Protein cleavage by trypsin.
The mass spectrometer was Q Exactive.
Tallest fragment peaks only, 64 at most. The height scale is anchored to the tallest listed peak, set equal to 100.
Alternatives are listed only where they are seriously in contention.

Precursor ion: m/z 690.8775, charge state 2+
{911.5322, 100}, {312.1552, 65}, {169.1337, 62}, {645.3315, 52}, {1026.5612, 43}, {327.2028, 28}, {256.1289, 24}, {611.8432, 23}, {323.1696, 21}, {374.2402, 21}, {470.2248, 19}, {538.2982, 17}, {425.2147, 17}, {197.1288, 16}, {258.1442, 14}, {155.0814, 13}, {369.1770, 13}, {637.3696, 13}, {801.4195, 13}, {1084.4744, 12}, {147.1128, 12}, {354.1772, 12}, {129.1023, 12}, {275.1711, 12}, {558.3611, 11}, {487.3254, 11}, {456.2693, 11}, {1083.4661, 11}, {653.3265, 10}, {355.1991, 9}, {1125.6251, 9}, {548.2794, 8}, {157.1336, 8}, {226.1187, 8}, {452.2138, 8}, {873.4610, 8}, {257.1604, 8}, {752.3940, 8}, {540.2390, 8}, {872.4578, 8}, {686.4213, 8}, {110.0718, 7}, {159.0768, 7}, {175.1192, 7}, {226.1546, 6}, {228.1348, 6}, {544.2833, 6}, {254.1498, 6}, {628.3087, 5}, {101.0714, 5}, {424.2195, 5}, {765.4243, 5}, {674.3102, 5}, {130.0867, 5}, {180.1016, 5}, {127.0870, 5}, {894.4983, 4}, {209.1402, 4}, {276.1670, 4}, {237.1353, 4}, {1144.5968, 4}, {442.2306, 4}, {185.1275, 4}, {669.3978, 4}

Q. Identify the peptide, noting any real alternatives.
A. TGPVDPQQAIVQK (very strong)

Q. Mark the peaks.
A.
  147.1128 y1 +K
  275.1711 y2 +Q
  374.2402 y3 +V
  487.3254 y4 +I
  558.3611 y5 +A
  686.4213 y6 +Q
  911.5322 y8 +PQ
  456.2693 y8++
  1026.5612 y9 +D
  1125.6251 y10 +V
  611.8432 y11++ +P
  159.0768 b2 +TG
  256.1289 b3 +P
  355.1991 b4 +V
  470.2248 b5 +D
  129.1023 y1-H2O
  130.0867 y1-NH3
  257.1604 y2-H2O
  258.1442 y2-NH3
  669.3978 y6-NH3
  894.4983 y8-NH3
  452.2138 b5-H2O
  228.1348 a3
  327.2028 a4
  442.2306 a5
  254.1498 internal-GPV
  312.1552 internal-PVD
  354.1772 internal-PQQ
  369.1770 internal-GPVD
  425.2147 internal-PQQA
  538.2982 internal-PQQAI
  637.3696 internal-PQQAIV
  101.0714 imm(Q)

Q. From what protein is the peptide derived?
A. Membrane protein insertase YidC (FRAAL6881, Q0RAN7), residues 204 to 216.

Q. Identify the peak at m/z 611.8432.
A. m/z 611.8432, ion y11++, the last 11 residues (PVDPQQAIVQK), charge 2+.